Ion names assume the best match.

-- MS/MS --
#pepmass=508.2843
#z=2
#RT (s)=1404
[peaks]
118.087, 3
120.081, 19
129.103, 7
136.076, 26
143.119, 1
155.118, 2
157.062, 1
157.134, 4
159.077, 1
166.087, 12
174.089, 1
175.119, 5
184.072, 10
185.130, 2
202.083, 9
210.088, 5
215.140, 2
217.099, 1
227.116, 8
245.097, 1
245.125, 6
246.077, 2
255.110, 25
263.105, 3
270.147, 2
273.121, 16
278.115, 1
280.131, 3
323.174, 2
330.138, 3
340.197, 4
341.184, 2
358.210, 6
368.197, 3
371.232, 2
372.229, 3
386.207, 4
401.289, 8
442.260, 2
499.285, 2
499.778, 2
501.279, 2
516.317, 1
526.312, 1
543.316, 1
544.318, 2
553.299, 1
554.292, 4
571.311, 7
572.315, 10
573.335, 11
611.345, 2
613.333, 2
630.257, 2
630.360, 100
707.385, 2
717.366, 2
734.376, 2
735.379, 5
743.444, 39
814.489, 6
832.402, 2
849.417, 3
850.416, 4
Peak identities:
157.134  internal AI-CO
159.077  internal SA
174.089  a3
175.119  y1
184.072  b3-H2O
185.130  internal AI
202.083  b3
245.125  a4
255.110  b4-H2O
273.121  b4
358.210  a5
368.197  b5-H2O
372.229  y7(2+)
386.207  b5
401.289  y3
442.260  y9-H2O(2+)
516.317  y4
573.335  y5
613.333  y6-NH3
630.360  y6
743.444  y7
814.489  y8
Putative IDs:
1. GGSAIGGDLLR (prob. 99%)
Elemental formula: C42H74N14O15
Calculated monoisotopic mass: 1014.5458 Da
Error: +8.1 ppm
Matched intensity: 61%
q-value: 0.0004
Order taken from the database: G1-S3

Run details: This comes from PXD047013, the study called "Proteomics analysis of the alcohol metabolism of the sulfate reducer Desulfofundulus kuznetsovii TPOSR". Sample: Desulfofundulus sp. TPOSR. Sample details: strain: TPOSR (DSM 110707); genome: GCF_011393055.1; material: cells; time: mid-exponential phase. Protease for the digest: trypsin. Fragment spectra were generated by HCD and measured on Orbitrap Exploris 480.